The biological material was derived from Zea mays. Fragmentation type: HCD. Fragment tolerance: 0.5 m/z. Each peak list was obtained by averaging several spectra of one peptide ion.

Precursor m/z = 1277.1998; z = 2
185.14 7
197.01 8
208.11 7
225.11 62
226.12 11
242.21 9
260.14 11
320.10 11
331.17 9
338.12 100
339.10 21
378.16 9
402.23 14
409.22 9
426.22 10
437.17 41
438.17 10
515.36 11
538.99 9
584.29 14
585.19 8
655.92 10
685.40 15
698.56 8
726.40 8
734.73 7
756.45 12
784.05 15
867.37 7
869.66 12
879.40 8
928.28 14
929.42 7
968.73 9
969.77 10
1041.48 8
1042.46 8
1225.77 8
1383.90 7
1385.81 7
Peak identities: 197.01 = a_2 | 208.11 = b_2-NH3 | 225.11 = b_2 | 242.21 = y_2-H2O | 260.14 = y_2 | 320.10 = b_3-H2O | 331.17 = y_3 | 338.12 = b_3 | 402.23 = y_4 | 409.22 = a_4 | 437.17 = b_4 | 438.17 = b_4 iso1 | 515.36 = y_5 | 584.29 = b_5 | 685.40 = y_7 | 756.45 = y_8 | 869.66 = y_9 | 928.28 = b_8 | 929.42 = b_8 iso1 | 968.73 = y_10 | 1041.48 = b_9 | 1225.77 = y_13 | 1383.90 = y_15
Call: SHLVFNDDIQ(deam)GTASVVLAGLLAALK (85%) / SHLVFN(deam)DDIQGTASVVLAGLLAALK (15%)
The doubt is over which residue is modified.
Molecular formula: C115H189N29O36
Monoisotopic mass: 2552.3850 Da
Intensity explained: 71%
Source protein: NADP-dependent malic enzyme, chloroplastic (MOD1, P16243)
Location: 344-368
Order not shown by the fragments: S1-H2, N6-D8, G11-T12, A13-V15, G19-L20, L24-K25